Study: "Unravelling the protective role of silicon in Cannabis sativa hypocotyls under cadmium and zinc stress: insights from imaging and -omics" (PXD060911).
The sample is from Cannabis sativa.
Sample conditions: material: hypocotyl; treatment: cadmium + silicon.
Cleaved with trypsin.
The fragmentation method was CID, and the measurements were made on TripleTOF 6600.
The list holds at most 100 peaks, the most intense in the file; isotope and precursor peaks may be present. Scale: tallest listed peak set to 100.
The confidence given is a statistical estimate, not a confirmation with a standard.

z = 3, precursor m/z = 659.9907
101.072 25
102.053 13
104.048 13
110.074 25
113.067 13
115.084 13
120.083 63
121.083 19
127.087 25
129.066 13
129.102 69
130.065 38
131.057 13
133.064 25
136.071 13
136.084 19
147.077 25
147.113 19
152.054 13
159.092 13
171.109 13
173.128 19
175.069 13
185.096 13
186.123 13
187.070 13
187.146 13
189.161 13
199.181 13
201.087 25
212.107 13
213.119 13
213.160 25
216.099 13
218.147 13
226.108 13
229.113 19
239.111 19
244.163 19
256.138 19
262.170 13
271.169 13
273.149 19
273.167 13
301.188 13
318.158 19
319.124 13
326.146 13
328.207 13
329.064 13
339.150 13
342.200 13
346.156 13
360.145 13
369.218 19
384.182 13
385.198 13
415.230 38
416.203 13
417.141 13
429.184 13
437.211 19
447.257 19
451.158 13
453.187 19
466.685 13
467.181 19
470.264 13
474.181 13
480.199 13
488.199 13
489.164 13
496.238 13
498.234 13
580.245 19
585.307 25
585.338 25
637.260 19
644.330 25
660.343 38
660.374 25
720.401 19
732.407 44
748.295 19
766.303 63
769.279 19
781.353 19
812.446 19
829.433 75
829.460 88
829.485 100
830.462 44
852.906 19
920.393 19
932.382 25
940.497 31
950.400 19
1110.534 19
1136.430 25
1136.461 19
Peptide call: LGM(ox)FDGEPSAQPFGNLGPK, confident
Chemical formula: C88H132N22O28S | Precursor error: +10.1 ppm | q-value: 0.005 | Order not fixed by the main ion series: L1-D5, P8-S9, A10-Q11, G14-L16
Labelled peaks:
101.072	immonium Q
120.083	immonium F
129.102	y(1)-H2O
147.113	y(1)
244.163	y(2)
301.188	y(3)
415.230	y(8)^2
580.245	b(5)
585.338	y(6)
637.260	b(6)
732.407	y(7)
748.295	b(7)-H2O
766.303	b(7)
812.446	y(8)-NH3
829.460	y(8)
830.462	y(8) isotope
932.382	b(9)-H2O
940.497	y(9)-NH3
950.400	b(9)